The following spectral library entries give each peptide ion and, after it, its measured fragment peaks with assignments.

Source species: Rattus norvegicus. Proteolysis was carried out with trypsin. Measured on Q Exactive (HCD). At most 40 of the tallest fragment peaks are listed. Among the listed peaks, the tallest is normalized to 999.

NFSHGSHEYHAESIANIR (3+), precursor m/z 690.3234
173.091   133 (internal AE-CO)
175.087   265
175.119   277 (y1+)
201.087   430 (internal AE)
225.099   149 (internal SH)
234.124   673 (a2+)
246.156   259
262.119   291 (b2+)
272.124   248
273.132   117 (internal YH-CO)
285.156   267
301.129   116 (internal YH)
406.208   344
473.282   209 (y4+)
487.229   128
505.772   215 (y9++)
584.748   158
598.748   124 (b10++)
603.291   131 (y16+++)
633.802   135
658.345   150
672.363   134
673.317   131
673.400   293 (y6+)
792.383   266 (y14++)
802.442   666 (y7+)
836.378   190
837.374   195
860.910   176 (y15++)
873.479   999 (y8+)
896.365   169 (b8+)
904.426   245 (y16++)
907.394   149
908.413   249
978.443   154
979.442   255
1010.539   282 (y9+)
1059.432   226 (b9+)
1173.591   155 (y10+)
1179.510   128
Confidence: 0.99